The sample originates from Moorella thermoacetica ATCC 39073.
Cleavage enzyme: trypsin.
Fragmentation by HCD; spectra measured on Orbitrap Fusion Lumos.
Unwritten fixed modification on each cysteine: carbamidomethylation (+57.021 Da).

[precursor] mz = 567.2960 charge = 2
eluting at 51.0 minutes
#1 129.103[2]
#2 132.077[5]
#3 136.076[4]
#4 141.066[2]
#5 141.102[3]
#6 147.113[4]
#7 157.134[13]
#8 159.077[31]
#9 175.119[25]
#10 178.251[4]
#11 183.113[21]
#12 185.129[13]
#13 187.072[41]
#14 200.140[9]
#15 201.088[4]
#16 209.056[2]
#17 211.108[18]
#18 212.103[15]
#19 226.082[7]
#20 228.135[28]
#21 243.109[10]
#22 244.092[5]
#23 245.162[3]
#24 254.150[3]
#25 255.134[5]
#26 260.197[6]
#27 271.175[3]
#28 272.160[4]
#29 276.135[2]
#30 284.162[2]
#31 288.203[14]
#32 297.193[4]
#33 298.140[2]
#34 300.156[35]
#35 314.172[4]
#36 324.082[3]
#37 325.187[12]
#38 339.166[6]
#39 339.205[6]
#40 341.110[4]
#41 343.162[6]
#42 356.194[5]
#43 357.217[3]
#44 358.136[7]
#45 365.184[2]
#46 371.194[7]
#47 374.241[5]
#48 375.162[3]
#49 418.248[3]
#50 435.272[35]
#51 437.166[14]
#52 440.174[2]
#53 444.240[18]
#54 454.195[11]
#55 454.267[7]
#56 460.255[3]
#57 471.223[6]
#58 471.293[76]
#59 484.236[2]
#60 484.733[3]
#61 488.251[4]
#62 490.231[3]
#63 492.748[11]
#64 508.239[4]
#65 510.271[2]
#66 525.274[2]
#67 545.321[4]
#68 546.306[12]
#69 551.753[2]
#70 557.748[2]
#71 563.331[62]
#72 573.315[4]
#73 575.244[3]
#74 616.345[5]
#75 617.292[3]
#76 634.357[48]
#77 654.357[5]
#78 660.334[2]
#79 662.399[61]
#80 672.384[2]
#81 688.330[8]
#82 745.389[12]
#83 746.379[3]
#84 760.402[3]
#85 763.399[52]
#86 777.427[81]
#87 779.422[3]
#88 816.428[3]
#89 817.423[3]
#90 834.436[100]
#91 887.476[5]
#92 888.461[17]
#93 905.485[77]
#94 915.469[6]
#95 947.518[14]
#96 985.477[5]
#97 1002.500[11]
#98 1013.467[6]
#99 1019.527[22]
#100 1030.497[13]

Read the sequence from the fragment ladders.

At charge 2+, a precursor m/z of 567.2960 gives a neutral mass of 1132.577 Da.

The y series is read from the C-terminus and starts from water plus a proton (19.018):
y1 147.113: +128.095 = K
y2 260.197: +113.084 = L/I
y3 374.241: +114.044 = N
y4 471.293: +97.052 = P
y5 634.357: +163.064 = Y
y6 763.399: +129.042 = E
y7 834.436: +71.037 = A
y8 947.518: +113.082 = L/I
What is left from the last y ion to MH+: 186.07 = tentatively W, or A + D, or E + G, order unknown

b-ion series, N-terminus onward, starting at 1.007 (a proton):
b? 187.072: +186.065 = tentatively W, or A + D, or E + G, order unknown
b? 300.156: +113.084 = L/I
b? 371.194: +71.038 = A

So far the sequence reads <gap 186.065>LAEYPNLK, with masses in place of the unread parts. Each L may be isoleucine.

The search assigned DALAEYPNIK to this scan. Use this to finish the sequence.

DA weighs 186.064, for the gap of 186.065.
Whole peptide: calculated 1132.576 Da, measured 1132.577.

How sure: 0.99
Fragment ions: 129.103 -> y1-H2O, 136.076 -> Y immonium, 147.113 -> y1, 159.077 -> a2, 187.072 -> b2, 260.197 -> y2, 272.160 -> a3, 300.156 -> b3, 314.172 -> internal LAE, 325.187 -> internal PNI, 357.217 -> y3-NH3, 371.194 -> b4, 374.241 -> y3, 454.267 -> y4-NH3, 471.293 -> y4, 488.251 -> internal YPNI, 634.357 -> y5, 745.389 -> y6-H2O, 746.379 -> y6-NH3, 763.399 -> y6, 816.428 -> y7-H2O, 834.436 -> y7, 947.518 -> y8
Another precursor seems to contribute: LNQDVQFLR, charge 2, m/z 566.81; its peaks: 175.119 -> y1, 228.135 -> b2, 288.203 -> y2, 356.194 -> b3, 435.272 -> y3, 471.223 -> b4, 563.331 -> y4, 662.399 -> y5, 777.427 -> y6, 905.485 -> y7, 1019.527 -> y8